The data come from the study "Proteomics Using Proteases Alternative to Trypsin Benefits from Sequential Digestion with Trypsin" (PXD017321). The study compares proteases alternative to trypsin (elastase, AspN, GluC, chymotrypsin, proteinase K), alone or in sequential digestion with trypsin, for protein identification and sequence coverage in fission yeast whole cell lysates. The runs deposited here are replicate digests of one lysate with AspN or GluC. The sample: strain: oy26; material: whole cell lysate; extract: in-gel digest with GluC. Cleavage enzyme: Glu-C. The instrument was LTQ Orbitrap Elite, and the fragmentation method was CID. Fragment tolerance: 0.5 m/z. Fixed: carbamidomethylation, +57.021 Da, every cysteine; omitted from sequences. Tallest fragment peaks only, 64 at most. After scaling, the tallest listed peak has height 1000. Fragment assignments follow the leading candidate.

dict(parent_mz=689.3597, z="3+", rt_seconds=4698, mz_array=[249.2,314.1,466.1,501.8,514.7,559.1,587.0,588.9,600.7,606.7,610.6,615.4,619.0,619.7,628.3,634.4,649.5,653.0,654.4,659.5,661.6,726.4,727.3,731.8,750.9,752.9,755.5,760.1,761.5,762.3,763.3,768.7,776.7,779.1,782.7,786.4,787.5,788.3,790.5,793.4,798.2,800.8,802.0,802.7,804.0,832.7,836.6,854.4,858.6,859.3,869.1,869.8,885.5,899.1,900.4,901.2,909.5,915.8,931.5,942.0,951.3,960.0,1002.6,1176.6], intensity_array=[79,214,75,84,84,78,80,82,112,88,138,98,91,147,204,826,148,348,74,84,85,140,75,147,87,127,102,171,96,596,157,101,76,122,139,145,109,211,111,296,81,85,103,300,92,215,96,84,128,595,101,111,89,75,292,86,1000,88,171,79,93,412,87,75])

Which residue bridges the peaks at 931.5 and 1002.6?
A difference of 71.1 is observed; it matches alanine (A), residue mass 71.0.

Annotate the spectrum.
249.2 is y2; 501.8 is b10²⁺; 588.9 is b12²⁺; 653.0 is b13²⁺; 654.4 is y19-H2O³⁺; 762.3 is y7; 763.3 is y7 M+1; 776.7 is y15²⁺; 793.4 is b16-H2O²⁺; 802.7 is b16²⁺; 859.3 is b17²⁺; 909.5 is b18²⁺; 931.5 is b9; 960.0 is b19²⁺; 1002.6 is b10; 1176.6 is b12

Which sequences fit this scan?
SLAKDAVFVASSKPSDLTTE (confidence 99%)